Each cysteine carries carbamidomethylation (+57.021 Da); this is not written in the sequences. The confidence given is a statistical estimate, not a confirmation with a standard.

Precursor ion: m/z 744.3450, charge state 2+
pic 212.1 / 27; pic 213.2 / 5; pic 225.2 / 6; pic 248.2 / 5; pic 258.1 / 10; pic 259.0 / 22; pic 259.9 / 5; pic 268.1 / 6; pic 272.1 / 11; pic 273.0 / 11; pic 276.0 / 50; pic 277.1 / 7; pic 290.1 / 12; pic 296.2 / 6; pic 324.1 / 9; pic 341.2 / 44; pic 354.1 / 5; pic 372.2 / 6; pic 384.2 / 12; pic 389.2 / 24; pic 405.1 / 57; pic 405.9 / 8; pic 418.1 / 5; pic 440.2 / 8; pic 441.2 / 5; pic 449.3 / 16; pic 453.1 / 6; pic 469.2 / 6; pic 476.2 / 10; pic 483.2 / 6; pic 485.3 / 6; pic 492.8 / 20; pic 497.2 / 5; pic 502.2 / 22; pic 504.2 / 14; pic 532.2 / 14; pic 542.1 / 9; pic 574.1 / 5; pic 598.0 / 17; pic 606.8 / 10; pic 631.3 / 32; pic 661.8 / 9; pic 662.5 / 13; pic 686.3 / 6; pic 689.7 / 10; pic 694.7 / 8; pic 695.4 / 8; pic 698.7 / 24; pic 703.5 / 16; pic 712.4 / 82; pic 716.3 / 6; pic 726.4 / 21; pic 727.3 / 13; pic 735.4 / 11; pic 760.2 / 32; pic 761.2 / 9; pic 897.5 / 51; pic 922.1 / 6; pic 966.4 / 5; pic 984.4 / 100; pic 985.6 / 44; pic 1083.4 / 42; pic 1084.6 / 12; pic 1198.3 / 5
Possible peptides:
* M[+15.9949]QEVSHEEIVDR | 0.99
Modifications: oxidation on M1 | Molecular formula: C60H98N18O24S | Precursor error: +2.2 ppm | Backbone bonds with an ion: 9 of 11 | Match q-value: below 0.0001 | Organism: Bacillus subtilis
Peak labels: 984.4 (y8); 405.1 (b3); 897.5 (y7); 276.0 (b2); 985.6 (y8 M+1); 1083.4 (y9); 760.2 (y6); 631.3 (y5); 389.2 (y3); 259.0 (b2-NH3); 502.2 (y4); 492.8 (y8(2+)); 449.3 (y7(2+)); 504.2 (b4); 1084.6 (y9 M+1); 290.1 (y2); 272.1 (y2-H2O); 735.4 (precursor-H2O(2+)); 476.2 (a4); 606.8 (y10(2+)); 258.1 (b2-H2O); 661.8 (y11-H2O(2+)); 761.2 (y6 M+1); 405.9 (b3 M+1); 440.2 (y7-H2O(2+)); 485.3 (y4-NH3); 248.2 (a2); 574.1 (b5-NH3); 1198.3 (b10); 966.4 (y8-H2O)

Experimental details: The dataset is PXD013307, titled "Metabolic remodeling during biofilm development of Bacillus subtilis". This one is from Bacillus subtilis subsp. subtilis NCIB 3610 = ATCC 6051 = DSM 10. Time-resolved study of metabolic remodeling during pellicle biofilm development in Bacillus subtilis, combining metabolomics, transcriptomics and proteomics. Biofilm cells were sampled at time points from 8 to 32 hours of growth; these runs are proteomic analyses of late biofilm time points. Sample conditions: strain: NCIB 3610; material: pellicle biofilm cells; time: 28 h. Enzymatic digestion was performed using trypsin. Precursor fragmentation: HCD. Low-resolution MS/MS; allow 0.5 m/z on fragment masses.